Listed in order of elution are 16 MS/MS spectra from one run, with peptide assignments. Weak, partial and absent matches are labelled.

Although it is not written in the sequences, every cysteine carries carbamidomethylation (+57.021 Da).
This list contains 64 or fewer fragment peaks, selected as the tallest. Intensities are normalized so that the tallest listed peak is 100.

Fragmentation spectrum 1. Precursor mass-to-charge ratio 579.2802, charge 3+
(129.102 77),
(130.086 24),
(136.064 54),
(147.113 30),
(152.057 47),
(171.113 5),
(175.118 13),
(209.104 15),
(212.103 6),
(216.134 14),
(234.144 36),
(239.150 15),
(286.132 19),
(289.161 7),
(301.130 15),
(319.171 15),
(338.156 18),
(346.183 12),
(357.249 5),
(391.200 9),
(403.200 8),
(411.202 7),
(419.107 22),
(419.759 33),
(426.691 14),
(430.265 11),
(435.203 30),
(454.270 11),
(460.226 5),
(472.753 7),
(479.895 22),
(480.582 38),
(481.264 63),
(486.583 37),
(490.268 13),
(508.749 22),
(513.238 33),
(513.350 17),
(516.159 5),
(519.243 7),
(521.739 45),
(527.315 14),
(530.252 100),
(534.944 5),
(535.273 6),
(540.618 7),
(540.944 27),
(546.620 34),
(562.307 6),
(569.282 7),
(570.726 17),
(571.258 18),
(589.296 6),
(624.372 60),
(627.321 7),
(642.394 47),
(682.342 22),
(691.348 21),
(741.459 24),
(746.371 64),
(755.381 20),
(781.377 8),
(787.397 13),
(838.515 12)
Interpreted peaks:
- 147.113: y1 +K
- 357.249: y3 +PL
- 513.350: y4 +R
- 642.394: y5 +E
- 741.459: y6 +V
- 838.515: y7 +P
- 419.759: y7++
- 129.102: y1-H2O
- 130.086: y1-NH3
- 454.270: y8-H3PO4++
- 562.307: y10-H3PO4++
- 691.348: y12-H3PO4++
- 755.381: y13-H3PO4++
- 239.150: b2-H2O
- 746.371: b13-H3PO4++
- 546.620: parent-H3PO4+++
Plausible peptides: {"KQEESES[+79.9663]PVERPLK": "very high"}
Formula: C70H119N20O29P

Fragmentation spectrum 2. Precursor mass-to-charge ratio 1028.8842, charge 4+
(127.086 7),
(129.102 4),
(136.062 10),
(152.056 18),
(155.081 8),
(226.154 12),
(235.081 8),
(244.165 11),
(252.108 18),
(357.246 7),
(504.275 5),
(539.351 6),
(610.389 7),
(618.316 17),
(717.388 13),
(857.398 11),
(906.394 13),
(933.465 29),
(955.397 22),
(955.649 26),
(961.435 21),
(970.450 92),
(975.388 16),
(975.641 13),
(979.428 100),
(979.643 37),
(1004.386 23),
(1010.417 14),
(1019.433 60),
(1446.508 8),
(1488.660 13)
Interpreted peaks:
- 504.275: y4
- 618.316: y5 +N
- 717.388: y6 +V
- 933.465: y8 +SE
- 906.394: y15++
- 155.081: b2 +GP
- 1488.660: y13-H3PO4
- 857.398: y15-H3PO4++
- 127.086: a2
- 1004.386: parent-H3PO4++++
Plausible peptides: {"GPS[+79.9663]QEEEDNHS[+79.9663]DEEDRASEPKS[+79.9663]QDQDSEVNELSR": "very low", "GPS[+79.9663]QEEEDNHSDEEDRAS[+79.9663]EPKS[+79.9663]QDQDSEVNELSR": "very low", "GPSQEEEDNHS[+79.9663]DEEDRAS[+79.9663]EPKS[+79.9663]QDQDSEVNELSR": "very low"}

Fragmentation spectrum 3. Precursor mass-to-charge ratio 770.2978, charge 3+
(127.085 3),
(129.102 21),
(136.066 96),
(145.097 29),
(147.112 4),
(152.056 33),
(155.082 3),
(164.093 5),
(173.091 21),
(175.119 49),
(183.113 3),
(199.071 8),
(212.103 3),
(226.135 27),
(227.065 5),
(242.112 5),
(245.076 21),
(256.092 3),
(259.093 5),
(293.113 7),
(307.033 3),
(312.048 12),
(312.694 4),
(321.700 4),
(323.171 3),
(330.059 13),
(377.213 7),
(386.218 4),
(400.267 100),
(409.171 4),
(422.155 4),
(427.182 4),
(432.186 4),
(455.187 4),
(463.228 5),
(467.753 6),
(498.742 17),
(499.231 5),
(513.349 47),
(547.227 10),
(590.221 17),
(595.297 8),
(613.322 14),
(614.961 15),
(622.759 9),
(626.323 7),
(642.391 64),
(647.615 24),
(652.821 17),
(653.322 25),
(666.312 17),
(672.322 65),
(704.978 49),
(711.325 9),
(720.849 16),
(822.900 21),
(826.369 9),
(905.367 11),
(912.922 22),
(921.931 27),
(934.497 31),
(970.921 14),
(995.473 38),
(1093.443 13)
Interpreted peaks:
- 175.119: y1 +R
- 400.267: y3 +PK
- 513.349: y4 +I
- 642.391: y5 +E
- 321.700: y5++
- 386.218: y6++ +E
- 934.497: y7 +Y
- 467.753: y7++
- 173.091: b2 +TA
- 312.694: y5-H2O++
- 377.213: y6-H2O++
- 595.297: y10-H3PO4++
- 155.082: b2-H2O
- 242.112: b3-H3PO4
- 145.097: a2
- 422.155: internal EYE
Plausible peptides: {"TAS[+79.9663]ETRS[+79.9663]EGS[+79.9663]EYEEIPKR": "low", "TAS[+79.9663]ET[+79.9663]RSEGS[+79.9663]EYEEIPKR": "very low", "TASET[+79.9663]RS[+79.9663]EGS[+79.9663]EYEEIPKR": "very low"}

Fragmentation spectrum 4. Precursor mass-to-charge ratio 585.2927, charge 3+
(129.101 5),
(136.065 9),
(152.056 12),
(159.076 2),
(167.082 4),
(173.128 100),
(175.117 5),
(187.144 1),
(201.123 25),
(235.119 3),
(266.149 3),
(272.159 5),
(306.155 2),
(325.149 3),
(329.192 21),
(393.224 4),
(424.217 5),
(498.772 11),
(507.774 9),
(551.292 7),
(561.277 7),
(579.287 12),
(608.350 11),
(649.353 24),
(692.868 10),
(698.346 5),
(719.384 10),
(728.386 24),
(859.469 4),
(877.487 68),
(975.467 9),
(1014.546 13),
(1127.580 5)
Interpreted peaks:
- 175.117: y1 +R
- 329.192: y3 +PG
- 975.467: y9
- 698.346: y13++
- 201.123: b2 +SI
- 272.159: b3 +A
- 608.350: y6-H3PO4
- 877.487: y9-H3PO4
- 1014.546: y10-H3PO4
- 507.774: y10-H3PO4++
- 649.353: y13-H3PO4++
- 692.868: y14-H3PO4++
- 728.386: y15-H3PO4++
- 1127.580: b12-H2O
- 173.128: a2
- 579.287: parent-H2O+++
- 159.076: internal AS
- 235.119: internal HP
- 306.155: internal HPA
Plausible peptides: {"SIASPSVHPATPIS[+79.9663]PGR": "high", "SIASPSVHPAT[+79.9663]PISPGR": "very low"}
Formula: C73H121N22O26P

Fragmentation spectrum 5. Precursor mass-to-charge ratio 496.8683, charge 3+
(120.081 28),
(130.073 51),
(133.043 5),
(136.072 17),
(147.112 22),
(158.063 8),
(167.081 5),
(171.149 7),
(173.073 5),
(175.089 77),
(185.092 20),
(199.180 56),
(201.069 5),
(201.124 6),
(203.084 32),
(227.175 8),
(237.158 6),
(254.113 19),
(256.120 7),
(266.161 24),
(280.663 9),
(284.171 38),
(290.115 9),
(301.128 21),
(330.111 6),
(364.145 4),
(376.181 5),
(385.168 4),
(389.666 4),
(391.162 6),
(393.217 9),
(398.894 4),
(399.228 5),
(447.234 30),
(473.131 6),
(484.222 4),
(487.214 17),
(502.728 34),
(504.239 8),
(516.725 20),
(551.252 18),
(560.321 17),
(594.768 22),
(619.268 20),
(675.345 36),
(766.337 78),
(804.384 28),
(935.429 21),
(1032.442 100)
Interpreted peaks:
- 147.112: y1 +K
- 284.171: y2 +H
- 447.234: y3 +Y
- 560.321: y4 +L
- 280.663: y4++
- 675.345: y5 +D
- 804.384: y6 +E
- 935.429: y7 +M
- 203.084: b2 +MA
- 290.115: b3 +S
- 266.161: y2-H2O
- 502.728: y8-H3PO4++
- 551.252: y9-H3PO4++
- 594.768: y10-H3PO4++
- 175.089: a2
Plausible peptides: {"MASPS[+79.9663]MEDLYHK": "very high"}
Formula: C60H94N15O23PS2
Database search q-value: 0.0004

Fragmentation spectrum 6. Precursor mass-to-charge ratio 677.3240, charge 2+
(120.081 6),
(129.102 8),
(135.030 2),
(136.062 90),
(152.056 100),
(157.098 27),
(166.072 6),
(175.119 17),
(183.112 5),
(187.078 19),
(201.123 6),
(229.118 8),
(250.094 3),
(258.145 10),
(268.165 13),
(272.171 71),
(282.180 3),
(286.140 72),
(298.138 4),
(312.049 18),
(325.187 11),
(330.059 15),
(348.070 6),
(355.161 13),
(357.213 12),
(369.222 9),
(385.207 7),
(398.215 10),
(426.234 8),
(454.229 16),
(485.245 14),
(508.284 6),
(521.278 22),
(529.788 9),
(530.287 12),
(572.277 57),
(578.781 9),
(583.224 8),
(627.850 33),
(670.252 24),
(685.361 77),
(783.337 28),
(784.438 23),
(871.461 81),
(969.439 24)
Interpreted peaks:
- 175.119: y1 +R
- 272.171: y2 +P
- 583.224: y5 +SGS[+79.9663]
- 670.252: y6 +S
- 783.337: y7 +L
- 969.439: y9 +SV
- 157.098: b2 +VG
- 286.140: b3 +E
- 385.207: b4 +V
- 398.215: y4-H3PO4
- 485.245: y5-H3PO4
- 572.277: y6-H3PO4
- 685.361: y7-H3PO4
- 784.438: y8-H3PO4
- 871.461: y9-H3PO4
- 454.229: b5-H2O
- 129.102: a2
- 258.145: a3
- 357.213: a4
- 183.112: internal LS-H2O
- 201.123: internal LS
- 229.118: internal EV
Plausible peptides: {"VGEVSVLSSGS[+79.9663]PR": "very high"}
Formula: C53H93N16O23P

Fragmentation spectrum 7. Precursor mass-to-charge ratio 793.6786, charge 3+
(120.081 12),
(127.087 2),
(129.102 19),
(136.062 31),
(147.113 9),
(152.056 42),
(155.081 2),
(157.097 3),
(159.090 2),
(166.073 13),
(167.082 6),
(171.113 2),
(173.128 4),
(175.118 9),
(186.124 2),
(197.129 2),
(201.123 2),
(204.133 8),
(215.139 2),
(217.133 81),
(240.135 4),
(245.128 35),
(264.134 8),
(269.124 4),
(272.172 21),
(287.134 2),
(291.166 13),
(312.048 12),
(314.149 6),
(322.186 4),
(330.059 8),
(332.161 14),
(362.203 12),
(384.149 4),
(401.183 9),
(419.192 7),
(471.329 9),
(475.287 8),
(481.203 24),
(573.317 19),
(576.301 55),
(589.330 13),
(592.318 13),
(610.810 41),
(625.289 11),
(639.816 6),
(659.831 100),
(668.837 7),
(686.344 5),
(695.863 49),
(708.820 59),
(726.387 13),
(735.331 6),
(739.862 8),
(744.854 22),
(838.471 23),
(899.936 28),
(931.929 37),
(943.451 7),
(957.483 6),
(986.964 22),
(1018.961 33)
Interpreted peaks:
- 147.113: y1 +K
- 204.133: y2 +G
- 291.166: y3 +S
- 362.203: y4 +A
- 475.287: y5 +L
- 589.330: y6 +N
- 726.387: y7 +H
- 739.862: y14++
- 245.128: b2 +PF
- 332.161: b3 +S
- 419.192: b4 +S
- 129.102: y1-H2O
- 186.124: y2-H2O
- 931.929: y18-H3PO4++
- 1018.961: y20-H3PO4++
- 314.149: b3-H2O
- 401.183: b4-H2O
- 217.133: a2
- 120.081: immonium F
Plausible peptides: {"PFSSPSMS[+79.9663]PSHGM[+15.9949]NIHNLASGK": "moderate", "PFSSPS[+79.9663]MSPSHGM[+15.9949]NIHNLASGK": "very low"}

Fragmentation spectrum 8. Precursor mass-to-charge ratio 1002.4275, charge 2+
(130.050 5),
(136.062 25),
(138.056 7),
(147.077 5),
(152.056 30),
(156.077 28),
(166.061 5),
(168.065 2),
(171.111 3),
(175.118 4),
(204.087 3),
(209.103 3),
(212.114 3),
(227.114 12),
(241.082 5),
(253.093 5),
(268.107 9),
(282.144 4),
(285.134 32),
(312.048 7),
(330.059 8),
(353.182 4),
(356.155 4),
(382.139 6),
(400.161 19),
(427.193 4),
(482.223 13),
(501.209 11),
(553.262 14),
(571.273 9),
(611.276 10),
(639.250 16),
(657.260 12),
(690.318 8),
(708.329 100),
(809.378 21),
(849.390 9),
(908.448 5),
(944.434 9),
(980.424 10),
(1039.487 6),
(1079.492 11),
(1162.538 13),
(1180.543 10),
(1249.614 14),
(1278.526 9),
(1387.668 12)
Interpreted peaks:
- 156.077: y1 +H
- 227.114: y2 +A
- 356.155: y3 +E
- 427.193: y4 +A
- 611.276: y6 +PS
- 708.329: y7 +P
- 809.378: y8 +T
- 908.448: y9 +V
- 1039.487: y10 +M
- 1249.614: y12 +PL
- 285.134: b2 +FH
- 400.161: b3 +D
- 501.209: b4 +T
- 209.103: y2-H2O
- 690.318: y7-H2O
- 657.260: b6-H3PO4
- 1278.526: b11-H2O
- 253.093: internal HD
- 282.144: internal PPS
- 353.182: internal PPSA
- 482.223: internal PPSAE
- 553.262: internal PPSAEA
Plausible peptides: {"FHDTSS[+79.9663]PLMVTPPSAEAH": "high", "FHDTS[+79.9663]SPLMVTPPSAEAH": "very low"}
Formula: C84H127N22O31PS

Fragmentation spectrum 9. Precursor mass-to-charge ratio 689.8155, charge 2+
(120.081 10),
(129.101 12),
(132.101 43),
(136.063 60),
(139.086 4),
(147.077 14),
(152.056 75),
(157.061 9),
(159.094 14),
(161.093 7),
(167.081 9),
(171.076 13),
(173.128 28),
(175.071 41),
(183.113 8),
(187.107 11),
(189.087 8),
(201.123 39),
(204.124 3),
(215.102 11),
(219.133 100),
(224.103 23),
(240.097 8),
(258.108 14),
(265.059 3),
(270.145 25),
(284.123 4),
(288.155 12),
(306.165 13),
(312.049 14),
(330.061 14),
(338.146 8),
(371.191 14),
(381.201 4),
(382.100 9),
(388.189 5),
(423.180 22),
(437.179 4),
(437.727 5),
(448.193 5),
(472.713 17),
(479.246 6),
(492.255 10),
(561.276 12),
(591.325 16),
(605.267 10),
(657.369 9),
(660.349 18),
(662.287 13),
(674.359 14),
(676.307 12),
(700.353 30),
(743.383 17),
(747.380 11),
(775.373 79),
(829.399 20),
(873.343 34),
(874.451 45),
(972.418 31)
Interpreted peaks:
- 132.101: y1 +L
- 219.133: y2 +S
- 306.165: y3 +S
- 215.102: b2 +VD
- 382.100: b3 +S[+79.9663]
- 873.343: b8
- 437.179: b8++
- 972.418: b9 +V
- 201.123: y2-H2O
- 288.155: y3-H2O
- 284.123: b3-H3PO4
- 605.267: b6-H3PO4
- 662.287: b7-H3PO4
- 775.373: b8-H3PO4
- 388.189: b8-H3PO4++
- 437.727: b9-H3PO4++
- 187.107: a2
- 147.077: internal SS-CO
- 157.061: internal SS-H2O
- 161.093: internal TS-CO
- 171.076: internal TS-H2O
- 175.071: internal SS
- 189.087: internal TS
- 265.059: internal S[+79.9663]P
- 492.255: internal PSHGL
- 591.325: internal PSHGLV
Plausible peptides: {"VDS[+79.9663]PSHGLVTSSL": "very high"}
Formula: C55H92N15O24P
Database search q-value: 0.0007

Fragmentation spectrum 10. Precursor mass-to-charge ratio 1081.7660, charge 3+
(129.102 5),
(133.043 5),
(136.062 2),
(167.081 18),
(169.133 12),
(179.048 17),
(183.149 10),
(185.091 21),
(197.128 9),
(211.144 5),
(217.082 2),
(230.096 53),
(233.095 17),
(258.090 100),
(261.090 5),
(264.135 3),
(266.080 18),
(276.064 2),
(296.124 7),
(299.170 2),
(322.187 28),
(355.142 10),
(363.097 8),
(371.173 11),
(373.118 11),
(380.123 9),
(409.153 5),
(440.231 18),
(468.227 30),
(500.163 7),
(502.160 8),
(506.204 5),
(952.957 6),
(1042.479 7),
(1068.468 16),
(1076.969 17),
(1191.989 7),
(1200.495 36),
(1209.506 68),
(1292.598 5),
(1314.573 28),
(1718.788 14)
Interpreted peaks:
- 179.048: y1 +C
- 266.080: y2 +S
- 380.123: y3 +N
- 1042.479: y9
- 1718.788: y15
- 261.090: b2 +EM
- 363.097: y3-NH3
- 1209.506: y21-H3PO4++
- 1314.573: y23-H3PO4++
- 500.163: b4-H2O
- 233.095: a2
- 299.170: internal GIQ
- 355.142: internal PCP
- 371.173: internal CPL
- 373.118: internal PCD
- 468.227: internal PCPL
- 502.160: internal PCDE
- 133.043: immonium C(cam)
Plausible peptides: {"EMPCPLPCDEES[+79.9663]PEAELHNHGIQINSC": "high"}
Formula: C129H200N37O51PS4
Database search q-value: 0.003

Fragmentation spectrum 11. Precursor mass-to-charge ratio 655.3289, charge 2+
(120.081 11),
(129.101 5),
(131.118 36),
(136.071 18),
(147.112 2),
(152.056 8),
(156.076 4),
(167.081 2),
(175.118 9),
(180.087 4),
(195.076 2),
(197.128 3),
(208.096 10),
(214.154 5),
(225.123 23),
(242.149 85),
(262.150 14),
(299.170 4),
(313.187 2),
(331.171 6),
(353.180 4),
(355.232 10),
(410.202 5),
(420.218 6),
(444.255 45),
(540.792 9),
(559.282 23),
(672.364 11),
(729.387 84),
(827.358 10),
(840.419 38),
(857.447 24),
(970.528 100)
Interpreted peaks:
- 175.118: y1 +R
- 262.150: y2 +S
- 827.358: y7
- 242.149: b2 +LQ
- 355.232: b3 +L
- 331.171: y3-H3PO4
- 444.255: y4-H3PO4
- 559.282: y5-H3PO4
- 672.364: y6-H3PO4
- 729.387: y7-H3PO4
- 857.447: y8-H3PO4
- 970.528: y9-H3PO4
- 225.123: b2-NH3
- 214.154: a2
- 299.170: internal LQG
Plausible peptides: {"LQLQGLDLS[+79.9663]SR": "high"}
Formula: C52H93N16O21P
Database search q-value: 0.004

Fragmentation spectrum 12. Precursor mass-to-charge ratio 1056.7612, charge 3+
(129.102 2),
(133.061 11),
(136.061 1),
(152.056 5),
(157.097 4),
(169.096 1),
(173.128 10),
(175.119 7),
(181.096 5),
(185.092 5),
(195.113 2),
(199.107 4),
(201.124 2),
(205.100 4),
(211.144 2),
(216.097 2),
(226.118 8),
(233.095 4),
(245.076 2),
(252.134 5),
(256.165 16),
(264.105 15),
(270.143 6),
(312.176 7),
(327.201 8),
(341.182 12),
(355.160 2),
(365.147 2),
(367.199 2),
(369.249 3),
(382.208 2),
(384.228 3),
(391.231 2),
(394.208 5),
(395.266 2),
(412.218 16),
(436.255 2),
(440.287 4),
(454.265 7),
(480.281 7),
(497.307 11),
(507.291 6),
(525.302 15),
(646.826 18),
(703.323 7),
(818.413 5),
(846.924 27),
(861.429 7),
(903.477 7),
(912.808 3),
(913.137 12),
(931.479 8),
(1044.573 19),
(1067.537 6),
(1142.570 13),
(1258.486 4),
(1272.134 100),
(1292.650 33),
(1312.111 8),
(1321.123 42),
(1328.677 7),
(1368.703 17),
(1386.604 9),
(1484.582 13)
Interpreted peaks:
- 133.061: y1 +N
- 264.105: y2 +M
- 365.147: y3 +T
- 256.165: b3 +AAL
- 369.249: b4 +L
- 440.287: b5 +A
Plausible peptides: {"AALLAQYADVTDEEDEADEKDDS[+79.9663]GATTMN": "very low", "AALLAQY[+79.9663]ADVTDEEDEADEKDDSGATTMN": "very low", "AALLAQYADVTDEEDEADEKDDSGAT[+79.9663]TMN": "very low"}

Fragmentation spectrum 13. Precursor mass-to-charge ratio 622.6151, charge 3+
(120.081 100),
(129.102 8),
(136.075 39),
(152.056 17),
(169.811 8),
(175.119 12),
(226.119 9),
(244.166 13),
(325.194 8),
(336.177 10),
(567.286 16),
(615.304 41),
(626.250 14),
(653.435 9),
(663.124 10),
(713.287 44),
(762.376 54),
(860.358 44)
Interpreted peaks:
- 244.166: y2 +PK
- 626.250: y5 +SQS[+79.9663]
- 713.287: y6 +S
- 860.358: y7 +F
- 129.102: y1-H2O
- 615.304: y6-H3PO4
- 762.376: y7-H3PO4
- 120.081: immonium F
- 136.075: immonium Y
Plausible peptides: {"SGQSALYDALFSSQS[+79.9663]PK": "high", "SGQSALYDALFSS[+79.9663]QSPK": "very low"}
Formula: C78H121N20O31P

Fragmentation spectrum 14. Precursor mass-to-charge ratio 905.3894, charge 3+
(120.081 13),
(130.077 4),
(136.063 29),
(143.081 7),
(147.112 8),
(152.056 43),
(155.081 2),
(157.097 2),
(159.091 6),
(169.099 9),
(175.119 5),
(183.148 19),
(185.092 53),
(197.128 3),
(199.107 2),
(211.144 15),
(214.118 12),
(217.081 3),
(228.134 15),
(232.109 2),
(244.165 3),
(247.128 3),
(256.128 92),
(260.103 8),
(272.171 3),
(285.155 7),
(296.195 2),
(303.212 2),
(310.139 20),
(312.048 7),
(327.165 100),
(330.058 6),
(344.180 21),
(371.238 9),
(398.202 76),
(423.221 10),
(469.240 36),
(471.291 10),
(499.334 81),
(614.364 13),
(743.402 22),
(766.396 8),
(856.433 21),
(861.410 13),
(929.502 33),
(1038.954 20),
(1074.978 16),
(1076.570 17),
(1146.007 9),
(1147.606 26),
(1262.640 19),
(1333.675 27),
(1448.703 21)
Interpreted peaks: no ion series assigned
Plausible peptides: unidentified

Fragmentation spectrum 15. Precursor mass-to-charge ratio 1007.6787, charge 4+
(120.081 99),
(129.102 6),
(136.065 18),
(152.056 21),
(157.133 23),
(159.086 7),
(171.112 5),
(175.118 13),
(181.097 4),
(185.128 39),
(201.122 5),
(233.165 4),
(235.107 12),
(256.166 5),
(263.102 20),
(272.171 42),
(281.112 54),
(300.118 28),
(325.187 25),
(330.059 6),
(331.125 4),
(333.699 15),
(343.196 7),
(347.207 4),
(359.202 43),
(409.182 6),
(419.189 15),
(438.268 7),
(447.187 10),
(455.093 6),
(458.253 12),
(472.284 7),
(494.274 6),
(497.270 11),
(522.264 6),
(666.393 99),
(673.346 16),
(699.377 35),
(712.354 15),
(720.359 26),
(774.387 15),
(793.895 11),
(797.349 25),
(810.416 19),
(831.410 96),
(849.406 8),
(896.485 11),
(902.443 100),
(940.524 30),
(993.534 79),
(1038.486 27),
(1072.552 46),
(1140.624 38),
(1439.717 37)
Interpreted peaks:
- 175.118: y1 +R
- 272.171: y2 +P
- 458.253: y3 +W
- 673.346: y5 +SQ
- 774.387: y6 +T
- 831.410: y7 +G
- 902.443: y8 +A
- 1072.552: y10 +GL
- 185.128: b2 +AL
- 256.166: b3 +A
- 343.196: b4 +S
- 712.354: y14-H3PO4++
- 810.416: y16-H3PO4++
- 325.187: b4-H2O
- 438.268: b5-H2O
- 157.133: a2
- 171.112: internal GL
- 201.122: internal SI
- 235.107: internal FS
- 120.081: immonium F
Plausible peptides: {"ALASIYS[+79.9663]PDHS[+79.9663]SNNFSSSPSTPVGS[+79.9663]PQGLAGTSQWPR": "low", "ALASIY[+79.9663]S[+79.9663]PDHSSNNFSSSPSTPVGS[+79.9663]PQGLAGTSQWPR": "very low"}

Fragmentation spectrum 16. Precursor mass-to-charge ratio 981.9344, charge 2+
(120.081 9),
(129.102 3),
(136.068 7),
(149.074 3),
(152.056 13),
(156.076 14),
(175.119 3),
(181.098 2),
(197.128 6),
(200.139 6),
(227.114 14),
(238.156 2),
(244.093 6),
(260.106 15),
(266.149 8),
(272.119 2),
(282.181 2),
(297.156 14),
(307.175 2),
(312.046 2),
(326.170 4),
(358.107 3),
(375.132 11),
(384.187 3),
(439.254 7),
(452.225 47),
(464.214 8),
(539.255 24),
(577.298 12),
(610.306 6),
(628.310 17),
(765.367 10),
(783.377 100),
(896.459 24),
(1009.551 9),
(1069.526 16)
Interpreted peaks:
- 156.076: y1 +H
- 227.114: y2 +A
- 452.225: y4 +PQ
- 539.255: y5 +S
- 783.377: y7 +PF
- 896.459: y8 +L
- 1009.551: y9 +L
- 260.106: b2 +MQ
- 375.132: b3 +D
- 765.367: y7-H2O
- 358.107: b3-NH3
- 197.128: internal PV
- 244.093: internal QD
- 297.156: internal PQA
- 326.170: internal PVE
- 384.187: internal SPQA
- 439.254: internal PVEL
- 628.310: internal PFSPQA
- 120.081: immonium F
Plausible peptides: {"MQDSS[+79.9663]PVELLPFSPQAH": "high", "MQDS[+79.9663]SPVELLPFSPQAH": "very low"}
Formula: C83H128N21O30PS

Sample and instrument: The specimen is from Homo sapiens. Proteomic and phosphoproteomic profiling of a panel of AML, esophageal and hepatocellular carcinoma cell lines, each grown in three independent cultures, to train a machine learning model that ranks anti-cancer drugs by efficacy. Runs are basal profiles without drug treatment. The sample: material: cancer cell line. Digestion protease: trypsin. Run on Q Exactive Plus.